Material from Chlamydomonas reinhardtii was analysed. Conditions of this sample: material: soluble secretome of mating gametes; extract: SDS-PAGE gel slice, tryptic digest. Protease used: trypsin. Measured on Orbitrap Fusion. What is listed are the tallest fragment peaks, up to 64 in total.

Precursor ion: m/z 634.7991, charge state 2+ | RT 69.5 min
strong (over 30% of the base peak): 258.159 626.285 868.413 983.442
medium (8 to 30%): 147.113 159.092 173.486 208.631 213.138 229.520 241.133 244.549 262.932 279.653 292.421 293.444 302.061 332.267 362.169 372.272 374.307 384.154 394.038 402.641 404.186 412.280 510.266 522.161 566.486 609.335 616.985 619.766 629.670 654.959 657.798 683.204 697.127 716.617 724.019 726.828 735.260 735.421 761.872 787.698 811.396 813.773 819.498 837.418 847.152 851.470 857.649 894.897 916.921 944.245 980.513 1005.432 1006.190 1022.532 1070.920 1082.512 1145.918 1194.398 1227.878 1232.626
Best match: WVDGSDVTFSR, probability 0.99
PTMs: none
Formula: C56H81N15O19
Matched intensity: 33%
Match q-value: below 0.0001
From protein: C-type lectin domain-containing protein (CHLRE_12g552300v5, A0A2K3D619)
Residues: 633-643
Organism: Chlamydomonas reinhardtii
Observed mass: 1267.584 Da
Residues the ladder does not order: S5-D6, T8-R11
Ion assignments: 983.442 (y9) | 258.159 (a2) | 868.413 (y8) | 626.285 (prec-NH3^2) | 1082.512 (y10) | 159.092 (imm W) | 510.266 (y4) | 609.335 (y5) | 811.396 (y7)